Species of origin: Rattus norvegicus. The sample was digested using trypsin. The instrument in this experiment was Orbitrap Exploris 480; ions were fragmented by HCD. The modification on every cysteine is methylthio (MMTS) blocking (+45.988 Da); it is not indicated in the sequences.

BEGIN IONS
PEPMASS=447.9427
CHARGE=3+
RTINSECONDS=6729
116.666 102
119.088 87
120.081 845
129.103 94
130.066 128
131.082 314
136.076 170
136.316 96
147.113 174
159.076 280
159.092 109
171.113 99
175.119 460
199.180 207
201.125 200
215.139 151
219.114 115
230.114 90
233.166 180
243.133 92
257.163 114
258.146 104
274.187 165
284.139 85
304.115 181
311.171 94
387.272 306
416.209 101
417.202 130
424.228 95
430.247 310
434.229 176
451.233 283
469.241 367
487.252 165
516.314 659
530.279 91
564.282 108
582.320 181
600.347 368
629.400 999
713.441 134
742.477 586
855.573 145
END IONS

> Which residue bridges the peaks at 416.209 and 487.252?
Taking the difference yields 71.043, in agreement with alanine (A), residue mass 71.037.

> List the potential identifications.
SAVGTAILLELVR
Conf.: 99%
Runners-up: nothing close

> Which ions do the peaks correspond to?
y1 = 175.119 | y2 = 274.187 | y3 = 387.272 | y4 = 516.314 | y5 = 629.400 | y6 = 742.477 | y7 = 855.573 | b2 = 159.076 | b3 = 258.146 | b5 = 416.209 | b6 = 487.252 | y2-NH3 = 257.163 | b6-H2O = 469.241 | b7-H2O = 582.320 | a2 = 131.082 | int. AV = 171.113 | int. LE-CO = 215.139 | int. GTA = 230.114 | int. LE = 243.133

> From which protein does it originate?
Transferrin receptor protein 2 (Tfr2, B2GUY2), residues 438 to 450.